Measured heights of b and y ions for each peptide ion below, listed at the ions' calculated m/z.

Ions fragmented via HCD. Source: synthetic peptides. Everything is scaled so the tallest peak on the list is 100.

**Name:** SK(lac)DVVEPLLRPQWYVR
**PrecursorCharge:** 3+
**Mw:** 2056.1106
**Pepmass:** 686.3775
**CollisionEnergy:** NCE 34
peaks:
175.119 / 13.4 y1
274.187 / 0.9 y2
288.155 / 19.3 b2
312.169 / 0.3 y4^2
403.182 / 31.2 b3
437.251 / 0.4 y3
502.251 / 4.4 b4
502.775 / 1.2 y7^2
527.295 / 0.4 b9^2
559.317 / 1.0 y8^2
601.319 / 0.6 b5
615.859 / 0.6 y9^2
664.385 / 50.3 y10^2
728.907 / 20.7 y11^2
778.441 / 45.1 y12^2
827.975 / 39.1 y13^2
848.441 / 8.9 y6
885.489 / 100.0 y14^2
985.547 / 1.1 y15^2
1327.763 / 0.7 y10

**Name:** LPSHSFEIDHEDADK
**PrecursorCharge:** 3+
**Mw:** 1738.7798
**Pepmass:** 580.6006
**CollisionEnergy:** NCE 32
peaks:
147.113 / 100.0 y1
167.092 / 2.1 y3^2
211.144 / 2.0 b2
262.140 / 4.3 y2
298.176 / 1.9 b3
333.177 / 8.9 y3
357.656 / 6.8 y6^2
415.170 / 5.1 y7^2
448.204 / 3.6 y4
471.712 / 3.5 y8^2
522.267 / 0.9 b5
577.246 / 3.9 y5
582.278 / 2.1 b10^2
653.283 / 4.3 y11^2
704.312 / 6.1 b12^2
714.305 / 7.6 y6
721.813 / 12.4 y12^2
739.831 / 0.4 b13^2
765.329 / 7.7 y13^2
797.344 / 7.4 b14^2
798.378 / 13.1 b7
813.855 / 4.6 y14^2
829.332 / 9.3 y7
911.462 / 3.0 b8
942.416 / 3.4 y8
1071.459 / 2.7 y9
1218.527 / 0.9 y10
1305.559 / 2.5 y11
1407.618 / 0.3 b12

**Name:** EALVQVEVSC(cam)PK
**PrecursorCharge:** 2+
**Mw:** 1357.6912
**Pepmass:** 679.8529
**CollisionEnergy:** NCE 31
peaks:
147.113 / 100.0 y1
201.087 / 37.0 b2
244.166 / 14.0 y2
314.171 / 55.9 b3
404.196 / 6.0 y3
409.707 / 3.7 y7^2
413.239 / 1.7 b4
491.228 / 14.4 y4
541.298 / 2.3 b5
590.297 / 25.4 y5
719.339 / 13.1 y6
769.409 / 1.3 b7
818.408 / 48.3 y7
946.466 / 21.0 y8
1045.535 / 6.9 y9
1158.619 / 3.4 y10
1212.593 / 1.9 b11

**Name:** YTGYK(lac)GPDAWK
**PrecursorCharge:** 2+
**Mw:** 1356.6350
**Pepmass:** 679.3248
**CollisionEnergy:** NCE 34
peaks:
147.113 / 23.1 y1
265.118 / 19.2 b2
322.140 / 10.3 b3
333.192 / 22.7 y2
404.229 / 21.4 y3
437.227 / 7.0 y7^2
485.203 / 1.8 b4
518.759 / 4.7 y8^2
519.256 / 5.3 y4
547.269 / 1.6 y9^2
597.793 / 4.4 y10^2
616.309 / 22.7 y5
673.330 / 100.0 y6
873.446 / 51.8 y7
1036.510 / 12.3 y8
1093.531 / 65.0 y9
1194.579 / 16.4 y10

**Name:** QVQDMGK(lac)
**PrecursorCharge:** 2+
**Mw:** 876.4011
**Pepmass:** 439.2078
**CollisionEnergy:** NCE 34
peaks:
219.134 / 6.9 y1
228.134 / 4.4 b2
276.155 / 6.4 y2
356.193 / 100.0 b3
522.223 / 18.9 y4

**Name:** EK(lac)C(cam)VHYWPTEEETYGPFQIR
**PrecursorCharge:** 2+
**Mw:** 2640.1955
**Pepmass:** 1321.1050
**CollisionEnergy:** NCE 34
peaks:
175.119 / 19.1 y1
288.203 / 7.3 y2
330.166 / 8.8 b2
717.404 / 6.3 y6
981.515 / 14.0 y8
1110.558 / 10.1 y9
1239.600 / 14.4 y10
1469.691 / 8.0 y12
1566.743 / 100.0 y13
1752.823 / 42.3 y14
1915.886 / 18.1 y15